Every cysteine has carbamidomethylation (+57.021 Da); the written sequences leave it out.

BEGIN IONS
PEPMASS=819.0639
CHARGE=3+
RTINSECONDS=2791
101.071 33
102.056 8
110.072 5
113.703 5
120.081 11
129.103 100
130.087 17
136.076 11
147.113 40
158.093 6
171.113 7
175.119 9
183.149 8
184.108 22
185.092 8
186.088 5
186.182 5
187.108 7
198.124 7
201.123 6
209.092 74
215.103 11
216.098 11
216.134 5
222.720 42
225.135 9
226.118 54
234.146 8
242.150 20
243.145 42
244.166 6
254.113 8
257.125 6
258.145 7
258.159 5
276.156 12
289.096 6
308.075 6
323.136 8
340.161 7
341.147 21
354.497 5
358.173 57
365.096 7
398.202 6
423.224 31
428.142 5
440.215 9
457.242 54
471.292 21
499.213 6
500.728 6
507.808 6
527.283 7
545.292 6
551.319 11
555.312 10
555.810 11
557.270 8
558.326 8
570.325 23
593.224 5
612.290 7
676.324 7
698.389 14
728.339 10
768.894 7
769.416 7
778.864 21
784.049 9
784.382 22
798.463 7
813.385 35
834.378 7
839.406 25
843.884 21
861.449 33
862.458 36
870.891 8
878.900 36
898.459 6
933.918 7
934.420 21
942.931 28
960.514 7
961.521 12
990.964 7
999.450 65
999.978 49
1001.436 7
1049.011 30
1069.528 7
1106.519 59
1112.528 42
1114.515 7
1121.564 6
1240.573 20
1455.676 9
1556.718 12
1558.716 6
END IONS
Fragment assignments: 101.071 [Imm-Q] | 102.056 [Imm-E] | 120.081 [Imm-F] | 129.103 [y1-H2O] | 130.087 [y1-NH3] | 147.113 [y1] | 187.108 [DV-CO internal] | 215.103 [DV internal] | 216.098 [SQ internal] | 225.135 [b2-H2O] | 226.118 [b2-NH3] | 242.150 [LQ internal] | 243.145 [b2] | 257.125 [QQ internal] | 258.145 [y2-H2O] | 276.156 [y2] | 289.096 [CQ internal] | 340.161 [b3-H2O] | 341.147 [b3-NH3] | 358.173 [b3] | 423.224 [y3] | 440.215 [b4-NH3] | 457.242 [b4] | 551.319 [y4] | 570.325 [b5] | 698.389 [b6] | 728.339 [y11^2] | 769.416 [b7] | 778.864 [y12^2] | 834.378 [y13-H2O^2] | 839.406 [y6] | 878.900 [y14^2] | 898.459 [b8] | 933.918 [y15-H2O^2] | 934.420 [y15-NH3^2] | 942.931 [y15^2] | 990.964 [y16-NH3^2] | 999.450 [y7] | 1049.011 [y17^2] | 1069.528 [b10-NH3] | 1106.519 [y18^2] | 1112.528 [y8] | 1240.573 [y9] | 1455.676 [y11] | 1556.718 [y12]
Possible identities: {"NKDVLQAETSQQLCCQKFEK as its M+1 isotope": "probable"}
Molecular formula: C102H168N30O36S2
Bond coverage: 16 of 19
Protein match: Sorting nexin-6 (SNX6, Q9UNH7)
Protein positions: 334-353
Observed mass: 2454.170 Da (M+1 peak)
Residues the ladder does not order: N1-K2, S10-Q11, C15-Q16

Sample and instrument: Sample organism: Homo sapiens. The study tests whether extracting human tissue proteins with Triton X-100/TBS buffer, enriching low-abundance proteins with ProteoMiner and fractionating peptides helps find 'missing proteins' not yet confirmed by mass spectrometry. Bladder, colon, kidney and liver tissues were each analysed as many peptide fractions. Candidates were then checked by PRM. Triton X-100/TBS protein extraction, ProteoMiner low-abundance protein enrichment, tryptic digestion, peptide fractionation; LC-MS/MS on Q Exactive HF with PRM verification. Experimental condition: material: bladder tissue; method: LC-MS/MS, Q Exactive HF. The enzyme used for digestion was trypsin. The spectra were recorded with HCD fragmentation.